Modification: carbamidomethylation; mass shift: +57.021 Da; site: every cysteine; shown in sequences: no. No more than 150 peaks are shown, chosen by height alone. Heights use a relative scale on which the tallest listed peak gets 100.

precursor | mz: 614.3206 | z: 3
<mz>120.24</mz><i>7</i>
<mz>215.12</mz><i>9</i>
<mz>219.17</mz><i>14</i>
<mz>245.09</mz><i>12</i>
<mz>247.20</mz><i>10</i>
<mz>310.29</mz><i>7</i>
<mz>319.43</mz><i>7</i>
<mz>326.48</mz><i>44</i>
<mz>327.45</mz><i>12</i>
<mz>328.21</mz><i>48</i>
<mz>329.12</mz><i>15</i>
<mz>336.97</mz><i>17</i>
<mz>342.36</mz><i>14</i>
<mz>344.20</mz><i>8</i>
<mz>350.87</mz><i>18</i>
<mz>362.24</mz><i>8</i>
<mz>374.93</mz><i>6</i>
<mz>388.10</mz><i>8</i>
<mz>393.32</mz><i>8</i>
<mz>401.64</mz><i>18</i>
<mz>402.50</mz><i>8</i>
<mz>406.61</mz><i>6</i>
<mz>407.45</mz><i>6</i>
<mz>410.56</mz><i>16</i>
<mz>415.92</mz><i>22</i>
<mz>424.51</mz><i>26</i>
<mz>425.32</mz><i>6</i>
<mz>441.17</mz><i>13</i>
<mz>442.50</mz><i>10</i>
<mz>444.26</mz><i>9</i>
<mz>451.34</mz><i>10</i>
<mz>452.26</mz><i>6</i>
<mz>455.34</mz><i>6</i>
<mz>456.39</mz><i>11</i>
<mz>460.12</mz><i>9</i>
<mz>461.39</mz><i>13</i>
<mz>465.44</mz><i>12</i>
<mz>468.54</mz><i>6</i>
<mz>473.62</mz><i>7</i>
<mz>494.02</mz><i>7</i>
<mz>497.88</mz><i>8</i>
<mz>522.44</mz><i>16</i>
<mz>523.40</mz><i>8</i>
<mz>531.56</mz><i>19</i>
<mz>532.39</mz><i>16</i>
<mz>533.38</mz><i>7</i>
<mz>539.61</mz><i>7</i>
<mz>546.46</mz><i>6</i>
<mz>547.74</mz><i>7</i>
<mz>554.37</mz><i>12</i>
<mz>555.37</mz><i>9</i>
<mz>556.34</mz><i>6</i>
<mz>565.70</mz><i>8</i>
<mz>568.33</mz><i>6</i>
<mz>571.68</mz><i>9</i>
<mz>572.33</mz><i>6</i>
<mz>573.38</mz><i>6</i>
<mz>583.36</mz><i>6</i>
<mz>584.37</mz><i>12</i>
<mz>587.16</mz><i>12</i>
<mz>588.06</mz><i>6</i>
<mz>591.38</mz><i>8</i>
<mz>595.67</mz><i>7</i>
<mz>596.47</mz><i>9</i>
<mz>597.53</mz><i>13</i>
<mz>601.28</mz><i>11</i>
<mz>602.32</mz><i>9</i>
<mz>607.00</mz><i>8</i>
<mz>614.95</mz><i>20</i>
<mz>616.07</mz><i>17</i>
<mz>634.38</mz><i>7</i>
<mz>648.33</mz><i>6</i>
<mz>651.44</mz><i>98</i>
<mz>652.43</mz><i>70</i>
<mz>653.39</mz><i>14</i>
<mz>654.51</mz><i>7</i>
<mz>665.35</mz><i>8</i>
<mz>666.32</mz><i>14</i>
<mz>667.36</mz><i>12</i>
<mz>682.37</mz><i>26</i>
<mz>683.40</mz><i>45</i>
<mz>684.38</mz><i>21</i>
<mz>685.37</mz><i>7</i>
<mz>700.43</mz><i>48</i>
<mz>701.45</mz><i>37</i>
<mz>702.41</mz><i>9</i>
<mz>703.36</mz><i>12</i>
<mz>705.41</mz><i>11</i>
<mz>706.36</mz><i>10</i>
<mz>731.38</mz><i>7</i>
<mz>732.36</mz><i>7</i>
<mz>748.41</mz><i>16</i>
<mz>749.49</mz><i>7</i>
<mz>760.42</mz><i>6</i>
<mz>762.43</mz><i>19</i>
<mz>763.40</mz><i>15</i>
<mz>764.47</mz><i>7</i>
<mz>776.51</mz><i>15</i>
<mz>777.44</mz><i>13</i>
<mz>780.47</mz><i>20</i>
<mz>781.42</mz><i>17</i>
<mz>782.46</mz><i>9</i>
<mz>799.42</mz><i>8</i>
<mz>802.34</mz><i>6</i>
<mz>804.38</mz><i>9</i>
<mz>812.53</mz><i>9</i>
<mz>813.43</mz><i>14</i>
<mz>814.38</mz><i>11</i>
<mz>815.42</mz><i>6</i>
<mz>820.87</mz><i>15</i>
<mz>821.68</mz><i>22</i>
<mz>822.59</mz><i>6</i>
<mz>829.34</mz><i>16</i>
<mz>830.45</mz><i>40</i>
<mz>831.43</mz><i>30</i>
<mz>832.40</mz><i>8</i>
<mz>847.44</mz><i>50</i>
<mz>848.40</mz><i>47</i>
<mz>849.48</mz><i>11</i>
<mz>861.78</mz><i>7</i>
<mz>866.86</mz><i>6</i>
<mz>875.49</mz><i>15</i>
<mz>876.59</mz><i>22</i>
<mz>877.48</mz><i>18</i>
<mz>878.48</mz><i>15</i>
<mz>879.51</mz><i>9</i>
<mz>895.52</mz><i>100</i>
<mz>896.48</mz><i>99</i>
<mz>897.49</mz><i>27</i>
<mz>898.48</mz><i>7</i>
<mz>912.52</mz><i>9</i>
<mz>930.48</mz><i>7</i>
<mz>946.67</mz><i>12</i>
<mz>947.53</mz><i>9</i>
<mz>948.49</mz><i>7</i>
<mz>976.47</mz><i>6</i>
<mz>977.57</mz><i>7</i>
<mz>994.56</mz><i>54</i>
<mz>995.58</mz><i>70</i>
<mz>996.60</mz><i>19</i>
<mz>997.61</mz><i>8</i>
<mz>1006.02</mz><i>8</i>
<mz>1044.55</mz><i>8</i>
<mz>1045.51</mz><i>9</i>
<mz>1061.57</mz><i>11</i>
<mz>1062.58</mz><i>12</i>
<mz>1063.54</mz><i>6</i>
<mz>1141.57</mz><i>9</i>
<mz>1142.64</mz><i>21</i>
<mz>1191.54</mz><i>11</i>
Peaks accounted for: 328.21 -> y3, 441.17 -> y4, 554.37 -> y5, 651.44 -> y6, 326.48 -> y6++, 780.47 -> y7, 895.52 -> y8, 994.56 -> y9, 497.88 -> y9++, 1141.57 -> y10, 601.28 -> b5, 700.43 -> b6, 350.87 -> b6++, 847.44 -> b7, 424.51 -> b7++, 1061.57 -> b9, 531.56 -> b9++, 310.29 -> y3-H2O, 762.43 -> y7-H2O, 583.36 -> b5-H2O, 682.37 -> b6-H2O, 683.40 -> b6-NH3, 830.45 -> b7-NH3, 571.68 -> y10++ or y15+++, 684.38 -> b6-NH3 isotope
Best hit: QKTENVFVDEPLIHAT (very high)
Modified residues: none | Formula: C82H129N21O27 | Monoisotopic mass: 1839.9367 Da | Share of listed intensity explained: 32% | Cleavages seen: 9 of 15 | From protein: Kinectin (KTN1, Q86UP2) | Organism: Homo sapiens | Neutral mass: 1839.940 Da | Termini: one end was not made by the enzyme | Order not shown by the fragments: Q1-N5, H14-T16

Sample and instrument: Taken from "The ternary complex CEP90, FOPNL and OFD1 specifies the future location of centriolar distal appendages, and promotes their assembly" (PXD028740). The sample was taken from Homo sapiens. Conditions of this sample: strain: HEK293 Flp-In T-REx; material: centrosome-nucleus complexes; extract: streptavidin pull-down (BioID). Protein cleavage by trypsin. Instrument: Orbitrap Fusion; fragmentation: CID. Fragments were measured at unit resolution, so match them within 0.5 m/z.